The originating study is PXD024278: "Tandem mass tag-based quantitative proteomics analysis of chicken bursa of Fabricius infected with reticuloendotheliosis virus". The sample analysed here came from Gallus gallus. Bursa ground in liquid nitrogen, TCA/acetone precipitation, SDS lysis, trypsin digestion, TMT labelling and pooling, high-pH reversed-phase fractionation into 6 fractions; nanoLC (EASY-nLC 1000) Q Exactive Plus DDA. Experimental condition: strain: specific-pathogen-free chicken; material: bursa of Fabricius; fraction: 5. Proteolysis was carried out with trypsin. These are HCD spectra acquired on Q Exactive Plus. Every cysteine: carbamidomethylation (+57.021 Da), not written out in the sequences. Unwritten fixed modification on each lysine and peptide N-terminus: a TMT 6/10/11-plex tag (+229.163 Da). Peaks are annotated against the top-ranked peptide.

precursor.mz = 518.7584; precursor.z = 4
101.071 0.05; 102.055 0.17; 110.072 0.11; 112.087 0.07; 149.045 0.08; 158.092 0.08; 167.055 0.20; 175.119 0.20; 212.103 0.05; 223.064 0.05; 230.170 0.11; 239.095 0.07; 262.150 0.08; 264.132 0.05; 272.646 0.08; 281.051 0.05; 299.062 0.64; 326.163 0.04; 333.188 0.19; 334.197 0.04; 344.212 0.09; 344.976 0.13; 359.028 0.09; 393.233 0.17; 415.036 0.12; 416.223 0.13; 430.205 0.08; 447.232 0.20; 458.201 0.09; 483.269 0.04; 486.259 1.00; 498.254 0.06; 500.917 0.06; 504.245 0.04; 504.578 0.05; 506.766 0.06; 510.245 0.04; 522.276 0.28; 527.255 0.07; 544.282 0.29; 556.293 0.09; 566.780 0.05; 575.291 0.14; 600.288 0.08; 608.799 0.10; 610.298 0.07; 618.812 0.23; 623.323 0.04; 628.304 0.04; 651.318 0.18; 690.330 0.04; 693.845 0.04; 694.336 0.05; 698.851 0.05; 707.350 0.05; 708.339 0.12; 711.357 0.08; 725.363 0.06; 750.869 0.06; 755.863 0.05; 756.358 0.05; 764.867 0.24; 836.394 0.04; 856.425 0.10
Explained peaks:
imm Q 101.071
imm E 102.055
imm H 110.072
imm R-NH3 112.087
y1-NH3 158.092
y1 175.119
int. NP 212.103
whole tag 230.170
y2 262.150
y5-NH3++ 264.132
y5++ 272.646
y3 333.188
b1 393.233
y4-NH3 430.205
y4 447.232
y9-NH3++ 498.254
y9++ 506.766
b11+++ 510.245
b2 522.276
y5-NH3 527.255
y5 544.282
y10-NH3++ 566.780
y10++ 575.291
b8-NH3++ 600.288
b8++ 608.799
y11-NH3++ 610.298
y11++ 618.812
a3 623.323
b3 651.318
b4-H2O 690.330
b4 708.339
y13++ 711.357
b11-H2O++ 755.863
b11-NH3++ 756.358
b11++ 764.867
b5 836.394
y8 856.425
First choice: YEEGQSHRPTNPNASR [near certain]
PTMs: only the fixed ones
Elemental formula: C83[13C]4H135N28[15N]O30
Monoisotopic mass: 2071.0034 Da
Error: +0.5 ppm
Matched intensity: 54%
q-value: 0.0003
Organism: Gallus gallus
Observed mass: 2071.004 Da